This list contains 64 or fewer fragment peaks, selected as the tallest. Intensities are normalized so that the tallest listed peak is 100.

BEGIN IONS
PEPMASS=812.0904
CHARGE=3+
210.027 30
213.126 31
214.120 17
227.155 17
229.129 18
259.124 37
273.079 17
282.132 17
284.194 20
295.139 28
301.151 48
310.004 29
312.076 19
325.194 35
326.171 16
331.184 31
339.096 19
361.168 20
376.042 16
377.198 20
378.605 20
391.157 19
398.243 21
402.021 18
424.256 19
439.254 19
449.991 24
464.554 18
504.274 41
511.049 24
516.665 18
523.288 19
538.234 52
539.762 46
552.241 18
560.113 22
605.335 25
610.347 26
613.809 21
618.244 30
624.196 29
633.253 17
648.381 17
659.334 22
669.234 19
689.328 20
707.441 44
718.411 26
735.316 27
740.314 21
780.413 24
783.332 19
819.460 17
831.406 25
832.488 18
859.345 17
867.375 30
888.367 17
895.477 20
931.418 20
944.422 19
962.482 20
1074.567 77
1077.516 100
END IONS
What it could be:
  FFNEPVLNIVALPLSPEYEDK [0.90]
Modified residues: none
Chemical formula: C115H172N24O34
Explained intensity: 16%
Bond coverage: 4 of 20
Species: Saccharomyces cerevisiae
Observed mass: 2433.249 Da
Order taken from the database: F1-E4, P5-I9, V10-L12, P13-L14, S15-K21
Identified fragments: 1077.52 (y9+), 1074.57 (b9+), 538.23 (b4+), 867.38 (y7+)

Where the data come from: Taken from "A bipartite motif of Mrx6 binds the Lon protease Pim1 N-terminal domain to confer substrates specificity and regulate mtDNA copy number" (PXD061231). Organism: Saccharomyces cerevisiae. The study asks how the Pet20-domain protein Mrx6, with Pet20 and Mam33, regulates mitochondrial DNA copy number in budding yeast through the Lon protease Pim1. Mitochondrial proteomes and immunoprecipitates from wild-type and mutant strains were analysed by LC-MS/MS to find proteins stabilised when the Mrx6-Pim1 interaction is lost. Protease for the digest: trypsin. Acquired on impact II. Multiply charged fragments may be listed at their singly charged m/z, since the data were charge-deconvoluted.